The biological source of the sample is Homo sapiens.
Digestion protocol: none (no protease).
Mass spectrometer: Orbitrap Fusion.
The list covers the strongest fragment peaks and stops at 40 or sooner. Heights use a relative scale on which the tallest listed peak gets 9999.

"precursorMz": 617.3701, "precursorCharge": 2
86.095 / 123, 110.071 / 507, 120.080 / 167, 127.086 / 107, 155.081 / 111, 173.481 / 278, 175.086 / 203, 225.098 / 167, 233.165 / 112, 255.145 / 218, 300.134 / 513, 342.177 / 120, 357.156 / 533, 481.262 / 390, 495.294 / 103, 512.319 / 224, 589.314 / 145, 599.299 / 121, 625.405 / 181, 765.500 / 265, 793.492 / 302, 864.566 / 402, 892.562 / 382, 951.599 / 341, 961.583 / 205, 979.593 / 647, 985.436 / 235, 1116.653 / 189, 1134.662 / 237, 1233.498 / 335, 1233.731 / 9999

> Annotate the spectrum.
255.145 (y2+); 342.177 (y3+); 512.319 (b4+); 625.405 (b5+); 793.492 (b7+); 892.562 (b8+); 979.593 (b9+); 1116.653 (b10+); 495.294 (b4-NH3+); 961.583 (b9-H2O+); 765.500 (a7+); 864.566 (a8+); 951.599 (a9+); 1233.731 (p+); 86.095 (L/I immonium); 110.071 (H immonium)

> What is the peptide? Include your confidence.
RLLEIPAVSHV
Match confidence: 0.99

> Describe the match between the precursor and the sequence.
The calculated value is m/z 617.3693, and the resulting error is +1.2 ppm.

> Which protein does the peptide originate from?
Zinc finger and BTB domain-containing protein 7A (ZBTB7A, O95365), residues 112 to 122.

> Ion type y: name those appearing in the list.
y2 and y3.

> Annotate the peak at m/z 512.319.
m/z: 512.319 | Ion: b4+ | Description: the first 4 residues (RLLE), charge 1+